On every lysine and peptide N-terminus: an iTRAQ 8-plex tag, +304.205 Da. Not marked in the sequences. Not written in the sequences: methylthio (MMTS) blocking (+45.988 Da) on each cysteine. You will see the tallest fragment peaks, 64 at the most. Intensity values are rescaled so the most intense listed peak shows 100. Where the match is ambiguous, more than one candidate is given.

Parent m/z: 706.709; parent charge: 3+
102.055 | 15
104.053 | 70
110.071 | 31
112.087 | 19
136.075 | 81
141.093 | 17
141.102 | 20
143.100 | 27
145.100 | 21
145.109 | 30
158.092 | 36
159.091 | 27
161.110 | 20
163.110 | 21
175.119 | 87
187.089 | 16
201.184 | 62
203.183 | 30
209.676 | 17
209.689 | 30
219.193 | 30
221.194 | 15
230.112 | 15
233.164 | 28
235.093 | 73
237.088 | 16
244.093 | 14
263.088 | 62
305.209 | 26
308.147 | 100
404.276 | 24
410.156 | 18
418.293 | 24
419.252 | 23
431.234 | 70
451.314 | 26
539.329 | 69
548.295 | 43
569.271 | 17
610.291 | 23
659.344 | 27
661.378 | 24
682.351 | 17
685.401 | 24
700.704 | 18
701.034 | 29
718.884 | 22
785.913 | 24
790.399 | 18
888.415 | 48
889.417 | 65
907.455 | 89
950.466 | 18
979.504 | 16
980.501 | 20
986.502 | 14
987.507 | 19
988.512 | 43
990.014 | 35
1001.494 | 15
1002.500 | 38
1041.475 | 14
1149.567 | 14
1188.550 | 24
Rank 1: NEIIRFEETLYGSSR (99%)
Formula: C86[13C]7H148N25[15N]O30; Theoretical neutral mass: 2117.1060 Da; Intensity explained: 27%
What each peak is: Imm-E (102.055), Imm-R-NH3 (112.087), Imm-Y (136.075), y(1)-NH3 (158.092), y(1) (175.119), b(1) (419.252), b(6)^2+ (539.329), b(2) (548.295), y(5) (569.271), b(3) (661.378), y(6) (682.351), prec-H2O^3+ (700.704), prec-NH3^3+ (701.034), b(9)^2+ (718.884), y(13)^2+ (785.913), y(9) (1041.475), y(10) (1188.550)

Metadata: Sampled organism(s): Triticum aestivum. Recorded for this sample: strain: near-isogenic line pair qDSI.4B.1-8; material: flag leaf; time: 7 days after anthesis; fraction: 8. Cleaved with trypsin. The measurements were made on Q Exactive HF.